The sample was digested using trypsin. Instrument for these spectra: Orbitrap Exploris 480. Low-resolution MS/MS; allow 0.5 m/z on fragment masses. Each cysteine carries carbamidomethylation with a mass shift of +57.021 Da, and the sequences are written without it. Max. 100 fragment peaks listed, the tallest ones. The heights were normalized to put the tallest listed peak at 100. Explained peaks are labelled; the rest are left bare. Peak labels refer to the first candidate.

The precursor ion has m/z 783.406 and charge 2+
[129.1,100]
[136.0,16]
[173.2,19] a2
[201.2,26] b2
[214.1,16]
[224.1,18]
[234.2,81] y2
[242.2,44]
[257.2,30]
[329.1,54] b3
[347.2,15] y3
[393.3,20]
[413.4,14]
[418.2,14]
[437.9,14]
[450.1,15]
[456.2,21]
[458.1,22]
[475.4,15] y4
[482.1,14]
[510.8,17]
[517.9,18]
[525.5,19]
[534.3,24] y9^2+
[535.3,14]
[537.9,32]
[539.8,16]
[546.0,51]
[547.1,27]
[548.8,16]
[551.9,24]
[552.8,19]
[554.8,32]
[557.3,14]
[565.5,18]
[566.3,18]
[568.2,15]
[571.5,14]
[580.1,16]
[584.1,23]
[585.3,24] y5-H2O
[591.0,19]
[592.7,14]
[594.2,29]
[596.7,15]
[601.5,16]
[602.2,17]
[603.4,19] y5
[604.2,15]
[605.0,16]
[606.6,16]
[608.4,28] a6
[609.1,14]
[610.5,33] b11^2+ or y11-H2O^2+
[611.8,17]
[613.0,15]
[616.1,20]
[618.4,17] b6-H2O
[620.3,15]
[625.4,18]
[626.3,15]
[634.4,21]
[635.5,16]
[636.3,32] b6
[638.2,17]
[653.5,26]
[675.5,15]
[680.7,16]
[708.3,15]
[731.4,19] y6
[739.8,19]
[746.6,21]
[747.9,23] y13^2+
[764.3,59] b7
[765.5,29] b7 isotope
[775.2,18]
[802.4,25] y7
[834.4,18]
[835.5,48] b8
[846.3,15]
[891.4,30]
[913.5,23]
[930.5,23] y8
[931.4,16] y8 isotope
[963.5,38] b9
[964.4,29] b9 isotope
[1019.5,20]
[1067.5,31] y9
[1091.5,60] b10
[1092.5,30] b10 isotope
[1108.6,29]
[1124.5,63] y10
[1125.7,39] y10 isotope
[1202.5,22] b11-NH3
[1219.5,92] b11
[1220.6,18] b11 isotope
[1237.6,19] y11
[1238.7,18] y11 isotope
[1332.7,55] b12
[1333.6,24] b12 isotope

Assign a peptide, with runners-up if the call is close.
AEQLGHQAQQQIKS
Estimated confidence: 0.99

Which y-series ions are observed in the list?
y2, y3, y4, y5, y6, y7, y8, y9, y10, y11 and y13.